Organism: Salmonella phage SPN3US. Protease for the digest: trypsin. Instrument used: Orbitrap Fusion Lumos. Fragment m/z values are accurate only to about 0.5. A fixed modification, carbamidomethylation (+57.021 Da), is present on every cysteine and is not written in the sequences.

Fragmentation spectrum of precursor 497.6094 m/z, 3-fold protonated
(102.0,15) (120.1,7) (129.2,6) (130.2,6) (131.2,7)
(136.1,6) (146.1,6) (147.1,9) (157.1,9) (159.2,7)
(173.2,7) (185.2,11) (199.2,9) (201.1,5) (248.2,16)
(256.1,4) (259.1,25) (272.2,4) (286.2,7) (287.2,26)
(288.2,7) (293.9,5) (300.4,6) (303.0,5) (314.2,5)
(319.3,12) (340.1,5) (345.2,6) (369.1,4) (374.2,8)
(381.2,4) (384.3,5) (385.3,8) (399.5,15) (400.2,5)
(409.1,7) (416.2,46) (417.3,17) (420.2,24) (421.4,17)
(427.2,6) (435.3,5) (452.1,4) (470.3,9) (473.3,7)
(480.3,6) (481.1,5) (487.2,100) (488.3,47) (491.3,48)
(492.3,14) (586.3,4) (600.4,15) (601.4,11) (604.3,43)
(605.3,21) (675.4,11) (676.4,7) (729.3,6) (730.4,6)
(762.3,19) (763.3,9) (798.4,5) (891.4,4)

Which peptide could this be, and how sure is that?
[Delta:H(2)C(2)]-IFEALESALATATK
Probability correct: 90%

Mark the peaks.
- Imm-F, 120.1
- y1, 147.1
- y2, 248.2
- a2, 259.1
- b2, 287.2
- y3, 319.3
- b3, 416.2
- b3 isotope, 417.3
- y4, 420.2
- y5-H2O, 473.3
- b4, 487.2
- y5, 491.3
- y5 isotope, 492.3
- y6-H2O, 586.3
- b5, 600.4
- y6, 604.3
- y6 isotope, 605.3
- y7, 675.4
- b6, 729.3
- y8, 762.3
- y8 isotope, 763.3
- b7-H2O, 798.4
- y9, 891.4

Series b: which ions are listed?
b2, b3, b4, b5 and b6.

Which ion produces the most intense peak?
The ion at m/z 487.2 is b4, corresponding to the first 4 residues (IFEA), charge 1+.

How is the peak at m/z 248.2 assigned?
What appears at m/z 248.2 is y2, namely the last 2 residues (TK), charge 1+.